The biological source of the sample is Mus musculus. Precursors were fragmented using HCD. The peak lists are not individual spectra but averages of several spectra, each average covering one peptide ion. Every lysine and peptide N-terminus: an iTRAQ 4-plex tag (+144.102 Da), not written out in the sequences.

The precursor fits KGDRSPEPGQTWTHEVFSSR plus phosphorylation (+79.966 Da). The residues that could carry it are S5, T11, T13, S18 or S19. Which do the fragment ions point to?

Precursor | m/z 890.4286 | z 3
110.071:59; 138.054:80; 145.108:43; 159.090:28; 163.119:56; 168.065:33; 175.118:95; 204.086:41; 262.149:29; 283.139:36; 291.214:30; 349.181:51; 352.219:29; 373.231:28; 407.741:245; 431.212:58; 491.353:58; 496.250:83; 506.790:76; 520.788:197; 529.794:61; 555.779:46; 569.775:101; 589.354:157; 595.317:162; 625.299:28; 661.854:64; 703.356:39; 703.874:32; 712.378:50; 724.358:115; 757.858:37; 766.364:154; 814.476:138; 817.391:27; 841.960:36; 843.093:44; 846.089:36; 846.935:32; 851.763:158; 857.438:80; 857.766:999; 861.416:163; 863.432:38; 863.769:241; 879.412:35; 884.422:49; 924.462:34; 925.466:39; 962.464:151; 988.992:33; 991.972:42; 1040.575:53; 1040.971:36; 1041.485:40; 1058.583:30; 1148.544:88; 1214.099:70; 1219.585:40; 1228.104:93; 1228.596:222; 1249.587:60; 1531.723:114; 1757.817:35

The site that agrees with b_7++ at 569.775, y_13++ at 766.364 and y_13 at 1531.723 is S5 and not T11. Supporting ion data: y_13++ at 766.364, y_8 at 962.464 and y_13 at 1531.723. Fit: S5, not T13. Ion evidence (y_5 at 595.317, y_13++ at 766.364 and y_7 at 861.416) fits S5, not S18. With the modification at S5, the peptide reads KGDRS(ph)PEPGQTWTHEVFSSR.

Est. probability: 0.99
Assigned peaks: immonium H at 110.071, whole tag at 145.108, immonium W at 159.090, y_1 at 175.118, y_2 at 262.149, int PGQ at 283.139, y_3 at 349.181, b_4++ at 373.231, b_5-H3PO4++ at 407.741, y_7++ at 431.212, y_4 at 496.250, b_7-H3PO4++ at 520.788, b_7++ at 569.775, b_3 at 589.354, y_5 at 595.317, y_10++ at 625.299, b_10-H3PO4++ at 661.854, b_11-H3PO4++ at 712.378, y_6 at 724.358, y_13-NH3++ at 757.858, y_13++ at 766.364, b_5-H3PO4 at 814.476, prec-H3PO4+++ at 857.766, y_7 at 861.416, y_15++ at 879.412, prec-H2O+++ at 884.422, b_14-H3PO4++ at 924.462, y_8 at 962.464, b_15-H3PO4++ at 988.992, y_17-H3PO4++ at 991.972, b_7-H3PO4 at 1040.575, y_9 at 1148.544, y_10 at 1249.587, y_13 at 1531.723, y_15 at 1757.817